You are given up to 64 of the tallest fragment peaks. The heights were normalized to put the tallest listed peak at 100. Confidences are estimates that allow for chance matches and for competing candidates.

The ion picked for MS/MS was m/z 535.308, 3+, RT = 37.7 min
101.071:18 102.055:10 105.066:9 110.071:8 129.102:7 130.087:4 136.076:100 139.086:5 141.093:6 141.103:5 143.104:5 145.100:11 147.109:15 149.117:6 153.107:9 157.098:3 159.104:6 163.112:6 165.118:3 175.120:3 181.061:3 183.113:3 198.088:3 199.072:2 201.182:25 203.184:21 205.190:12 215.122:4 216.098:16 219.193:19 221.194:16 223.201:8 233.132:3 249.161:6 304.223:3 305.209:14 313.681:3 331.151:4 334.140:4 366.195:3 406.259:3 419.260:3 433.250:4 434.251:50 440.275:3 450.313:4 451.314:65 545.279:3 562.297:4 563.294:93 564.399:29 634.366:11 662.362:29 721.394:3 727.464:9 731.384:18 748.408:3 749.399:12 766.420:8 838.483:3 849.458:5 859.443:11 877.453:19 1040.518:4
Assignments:
* 451.314 = y(1)
* 564.399 = y(2)
* 727.464 = y(3)
* 434.251 = b(1)
* 563.294 = b(2)
* 662.362 = b(3)
* 749.399 = b(4)
* 877.453 = b(5)
* 1040.518 = b(6)
* 838.483 = y(4)-NH3
* 545.279 = b(2)-H2O
* 731.384 = b(4)-H2O
* 859.443 = b(5)-H2O
* 406.259 = a(1)
* 634.366 = a(3)
* 721.394 = a(4)
* 849.458 = a(5)
* 198.088 = internal SQ-H2O
* 216.098 = internal SQ
* 101.071 = immonium Q
* 102.055 = immonium E
* 136.076 = immonium Y
* 305.209 = cleaved tag
ID: [iTRAQ8plex]-EEVSQYLK[iTRAQ8plex], probability 99%
Molecular formula: C58[13C]14H118N16[15N]2O22
Intensity explained: 66%
Cleavages seen: 7 of 7
Source protein: peptidyl-tRNA hydrolase (PTRHD1, A0A452EMD9)
Position in protein: 127-134
Taxon: Capra hircus
Order not shown by the fragments: none

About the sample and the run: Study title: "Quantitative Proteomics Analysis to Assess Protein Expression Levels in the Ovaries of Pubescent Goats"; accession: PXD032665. Species of origin: Capra hircus. Conditions of this sample: strain: Anhui white goat; material: ovary; itraq mix: prepubertal and pubertal ovaries. For digestion, trypsin was used. Acquired on Q Exactive HF.